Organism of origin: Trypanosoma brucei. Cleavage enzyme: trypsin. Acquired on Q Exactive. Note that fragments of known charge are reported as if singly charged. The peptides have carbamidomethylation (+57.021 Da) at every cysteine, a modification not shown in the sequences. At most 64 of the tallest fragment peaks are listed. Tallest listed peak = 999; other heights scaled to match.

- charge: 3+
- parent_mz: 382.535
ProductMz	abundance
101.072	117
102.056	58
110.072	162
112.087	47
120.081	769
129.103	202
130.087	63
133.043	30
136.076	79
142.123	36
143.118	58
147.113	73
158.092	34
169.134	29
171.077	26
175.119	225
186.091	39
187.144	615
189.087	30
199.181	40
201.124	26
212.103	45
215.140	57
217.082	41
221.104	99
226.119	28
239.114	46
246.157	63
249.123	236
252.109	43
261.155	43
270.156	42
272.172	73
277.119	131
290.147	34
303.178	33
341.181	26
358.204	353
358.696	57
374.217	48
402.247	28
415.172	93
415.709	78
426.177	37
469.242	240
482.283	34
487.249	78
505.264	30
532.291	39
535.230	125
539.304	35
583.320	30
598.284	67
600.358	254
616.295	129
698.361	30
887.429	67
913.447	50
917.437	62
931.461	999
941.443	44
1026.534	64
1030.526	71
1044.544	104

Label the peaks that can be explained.
- y_8, 931.46
- a_2, 187.14
- y_5, 600.36
- y_1, 175.12
- y_9, 1044.54
- y_7++, 415.71
- y_2, 272.17
- y_9-H2O, 1026.53
- b_2, 215.14
- y_8-H2O, 913.45
- imm. R-NH3, 112.09
- y_4-NH3, 482.28
- y_1-NH3, 158.09
- y_6-NH3, 698.36

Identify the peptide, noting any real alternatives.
{"TLTDDTARPR": "99%"}

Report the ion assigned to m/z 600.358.
The peak at m/z 600.358 comes from y_5, that is, the last 5 residues (TARPR), charge 1+.

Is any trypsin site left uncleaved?
Missed sites: 0.

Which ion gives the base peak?
Peak at m/z 931.461, assigned y_8: the last 8 residues (TDDTARPR), charge 1+.

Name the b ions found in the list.
b2.